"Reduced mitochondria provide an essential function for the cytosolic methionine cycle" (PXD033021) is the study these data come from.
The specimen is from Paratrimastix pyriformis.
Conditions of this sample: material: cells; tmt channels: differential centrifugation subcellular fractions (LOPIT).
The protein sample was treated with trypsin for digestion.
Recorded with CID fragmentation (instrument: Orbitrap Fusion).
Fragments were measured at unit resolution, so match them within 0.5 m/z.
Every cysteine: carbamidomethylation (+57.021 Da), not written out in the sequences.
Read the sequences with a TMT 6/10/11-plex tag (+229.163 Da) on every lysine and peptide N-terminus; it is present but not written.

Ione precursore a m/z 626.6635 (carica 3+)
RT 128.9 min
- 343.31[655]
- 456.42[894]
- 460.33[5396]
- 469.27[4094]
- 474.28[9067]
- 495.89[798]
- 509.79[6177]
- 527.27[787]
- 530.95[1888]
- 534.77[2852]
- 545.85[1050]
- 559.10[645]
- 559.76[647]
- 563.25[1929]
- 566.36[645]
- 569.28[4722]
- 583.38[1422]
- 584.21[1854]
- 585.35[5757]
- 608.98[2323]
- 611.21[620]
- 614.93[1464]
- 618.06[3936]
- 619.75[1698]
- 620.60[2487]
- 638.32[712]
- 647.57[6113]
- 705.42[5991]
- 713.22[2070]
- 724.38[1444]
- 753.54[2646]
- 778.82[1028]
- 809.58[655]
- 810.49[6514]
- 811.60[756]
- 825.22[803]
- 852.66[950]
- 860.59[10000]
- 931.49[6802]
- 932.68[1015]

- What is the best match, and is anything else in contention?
  LIEPAGHAFEDFFR (prob. 0.99)

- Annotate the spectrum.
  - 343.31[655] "b1"
- 456.42[894] "b2"
- 460.33[5396] "unknown"
- 469.27[4094] "y3"
- 474.28[9067] "b7++"
- 495.89[798] "unknown"
- 509.79[6177] "b8++"
- 527.27[787] "unknown"
- 530.95[1888] "unknown"
- 534.77[2852] "y8++"
- 545.85[1050] "unknown"
- 559.10[645] "unknown"
- 559.76[647] "unknown"
- 563.25[1929] "y9++"
- 566.36[645] "y4-H2O"
- 569.28[4722] "unknown"
- 583.38[1422] "b9++"
- 584.21[1854] "y4"
- 585.35[5757] "b3"
- 608.98[2323] "unknown"
- 611.21[620] "unknown"
- 614.93[1464] "unknown"
- 618.06[3936] "unknown"
- 619.75[1698] "unknown"
- 620.60[2487] "unknown"
- 638.32[712] "y11-H2O++"
- 647.57[6113] "y11++"
- 705.42[5991] "b11++"
- 713.22[2070] "y5"
- 724.38[1444] "unknown"
- 753.54[2646] "b5"
- 778.82[1028] "b12++"
- 809.58[655] "unknown"
- 810.49[6514] "b6"
- 811.60[756] "b6 M+1"
- 825.22[803] "unknown"
- 852.66[950] "b13++"
- 860.59[10000] "y6"
- 931.49[6802] "y7"
- 932.68[1015] "y7 M+1"

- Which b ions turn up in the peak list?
  b1, b2, b3, b5, b6, b7, b8, b9, b11, b12 and b13.

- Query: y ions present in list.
  y3, y4, y5, y6, y7, y8, y9 and y11.